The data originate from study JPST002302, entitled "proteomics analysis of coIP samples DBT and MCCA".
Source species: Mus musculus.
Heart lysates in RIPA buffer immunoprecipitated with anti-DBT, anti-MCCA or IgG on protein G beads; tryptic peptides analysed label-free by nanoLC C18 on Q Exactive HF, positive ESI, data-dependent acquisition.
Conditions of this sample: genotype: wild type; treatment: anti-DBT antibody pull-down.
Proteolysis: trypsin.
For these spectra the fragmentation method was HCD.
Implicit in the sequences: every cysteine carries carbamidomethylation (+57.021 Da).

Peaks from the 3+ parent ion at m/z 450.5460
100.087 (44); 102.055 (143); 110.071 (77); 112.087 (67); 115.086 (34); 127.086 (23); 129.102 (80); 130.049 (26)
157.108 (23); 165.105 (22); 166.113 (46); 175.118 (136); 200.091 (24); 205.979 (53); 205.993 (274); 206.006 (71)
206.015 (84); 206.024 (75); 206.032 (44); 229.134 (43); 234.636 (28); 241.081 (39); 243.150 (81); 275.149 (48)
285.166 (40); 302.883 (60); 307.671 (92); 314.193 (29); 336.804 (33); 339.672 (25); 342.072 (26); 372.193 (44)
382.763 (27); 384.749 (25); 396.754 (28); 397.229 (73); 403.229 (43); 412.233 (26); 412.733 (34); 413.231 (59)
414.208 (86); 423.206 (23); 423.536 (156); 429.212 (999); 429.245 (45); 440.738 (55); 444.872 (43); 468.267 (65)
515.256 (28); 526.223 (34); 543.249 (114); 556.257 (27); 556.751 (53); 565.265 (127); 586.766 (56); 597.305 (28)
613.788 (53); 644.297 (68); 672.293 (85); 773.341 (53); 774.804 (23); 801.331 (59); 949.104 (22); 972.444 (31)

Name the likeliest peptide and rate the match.
RQEEEEAM(ox)RR [0.99]

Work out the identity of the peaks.
102.055 imm. E | 112.087 imm. R-NH3 | 157.108 y1-H2O | 166.113 y2++ | 175.118 y1 | 243.150 y4-CH4SO++ | 275.149 y4++ | 285.166 b2 | 307.671 y5-CH4SO++ | 314.193 y2-NH3 | 339.672 y5++ | 414.208 b3 | 429.212 prec-CH4SO+++ | 444.872 prec-NH3+++ | 515.256 a4 | 526.223 b4-NH3 | 543.249 b4 | 644.297 a5 | 672.293 b5 | 773.341 a6 | 801.331 b6